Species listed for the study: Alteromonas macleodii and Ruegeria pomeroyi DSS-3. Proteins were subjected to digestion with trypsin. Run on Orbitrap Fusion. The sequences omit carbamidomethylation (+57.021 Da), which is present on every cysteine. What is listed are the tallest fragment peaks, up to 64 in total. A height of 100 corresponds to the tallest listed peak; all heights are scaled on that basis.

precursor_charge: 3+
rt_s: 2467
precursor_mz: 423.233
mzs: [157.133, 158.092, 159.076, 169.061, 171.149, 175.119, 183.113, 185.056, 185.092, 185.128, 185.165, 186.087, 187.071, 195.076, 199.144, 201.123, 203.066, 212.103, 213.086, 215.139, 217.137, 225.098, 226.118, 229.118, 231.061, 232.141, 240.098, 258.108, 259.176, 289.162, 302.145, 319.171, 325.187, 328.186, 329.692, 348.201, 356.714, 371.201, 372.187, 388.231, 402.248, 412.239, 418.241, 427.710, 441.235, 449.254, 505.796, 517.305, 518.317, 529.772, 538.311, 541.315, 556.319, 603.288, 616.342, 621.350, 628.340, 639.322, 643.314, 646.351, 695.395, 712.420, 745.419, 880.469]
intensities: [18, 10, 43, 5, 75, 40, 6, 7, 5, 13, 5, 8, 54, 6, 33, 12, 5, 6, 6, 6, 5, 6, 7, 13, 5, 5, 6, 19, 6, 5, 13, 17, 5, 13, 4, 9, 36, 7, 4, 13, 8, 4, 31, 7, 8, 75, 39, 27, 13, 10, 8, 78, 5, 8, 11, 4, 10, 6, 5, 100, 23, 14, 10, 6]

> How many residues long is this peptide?
Number of residues: 12.

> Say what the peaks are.
m/z 175.119: y1
m/z 712.420: y6
m/z 356.714: y6^2+
m/z 449.254: y8^2+
m/z 505.796: y9^2+
m/z 541.315: y10^2+
m/z 187.071: b2
m/z 258.108: b3
m/z 158.092: y1-NH3
m/z 695.395: y6-NH3
m/z 348.201: y6-NH3^2+
m/z 169.061: b2-H2O
m/z 240.098: b3-H2O
m/z 159.076: a2
m/z 157.133: internal AL-CO
m/z 185.128: internal AL
m/z 186.087: internal GQ
m/z 226.118: internal QP
m/z 325.187: internal PQV
m/z 538.311: internal PQVGR

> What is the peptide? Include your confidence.
* GEALGQPQVGRR	almost certain
Further peaks fit a co-eluting peptide: VVEVVSGR [z=2] - b2 199.144, y2 232.141, y3 319.171, b3 328.186, y4 418.241, y6 646.351, y7 745.419